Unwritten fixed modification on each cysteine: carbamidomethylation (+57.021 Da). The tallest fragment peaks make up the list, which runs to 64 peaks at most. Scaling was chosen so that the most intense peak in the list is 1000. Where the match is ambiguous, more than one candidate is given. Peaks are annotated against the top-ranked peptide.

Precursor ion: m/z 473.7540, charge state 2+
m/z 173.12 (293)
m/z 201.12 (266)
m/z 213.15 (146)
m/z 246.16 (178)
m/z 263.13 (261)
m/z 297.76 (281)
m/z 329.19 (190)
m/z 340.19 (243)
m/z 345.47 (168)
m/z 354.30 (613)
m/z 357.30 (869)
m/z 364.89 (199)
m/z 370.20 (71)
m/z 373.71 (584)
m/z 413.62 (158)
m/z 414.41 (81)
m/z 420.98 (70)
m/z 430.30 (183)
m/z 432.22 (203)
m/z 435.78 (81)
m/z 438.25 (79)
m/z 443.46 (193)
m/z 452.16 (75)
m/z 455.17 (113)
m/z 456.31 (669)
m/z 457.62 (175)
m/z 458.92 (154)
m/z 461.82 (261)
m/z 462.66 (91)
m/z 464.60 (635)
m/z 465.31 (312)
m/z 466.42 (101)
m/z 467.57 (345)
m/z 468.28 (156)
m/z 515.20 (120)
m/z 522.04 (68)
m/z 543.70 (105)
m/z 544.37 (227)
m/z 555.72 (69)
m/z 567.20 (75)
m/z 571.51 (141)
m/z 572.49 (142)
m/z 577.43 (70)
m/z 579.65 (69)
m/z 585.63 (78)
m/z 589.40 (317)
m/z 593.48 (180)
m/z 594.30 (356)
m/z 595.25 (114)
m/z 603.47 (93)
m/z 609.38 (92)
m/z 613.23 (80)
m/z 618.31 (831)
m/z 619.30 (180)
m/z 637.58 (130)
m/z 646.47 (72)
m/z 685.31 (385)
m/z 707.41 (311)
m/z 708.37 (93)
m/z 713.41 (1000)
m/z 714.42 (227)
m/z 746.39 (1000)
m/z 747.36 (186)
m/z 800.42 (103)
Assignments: 246.16 y2; 432.22 y4; 618.31 y5; 746.39 y6; 373.71 y6++; 430.30 y7++; 201.12 b2; 329.19 b3; 515.20 b4; 800.42 b7; 173.12 a2; 464.60 prec-H2O++; 619.30 y5 13C; 747.36 y6 13C
Top hit: SLQWGEVK
Probability correct: 99%
Alternative assignments: none in contention
Modified residues: none
Formula: C43H67N11O13
Mass error: +1.5 ppm
Matched intensity: 32%
Bonds covered: 6 of 7
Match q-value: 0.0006
From protein: Complement factor I (CFI, P05156)
Location: 483-490
Cleavage: one end was not made by the enzyme

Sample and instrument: Sample species: Homo sapiens. Sample conditions: method: Orbitrap Fusion Lumos, trypsin digest, CID. Proteins were subjected to digestion with trypsin. MS2 fragmentation method: CID. The fragment scans are low resolution (about ±0.5 m/z).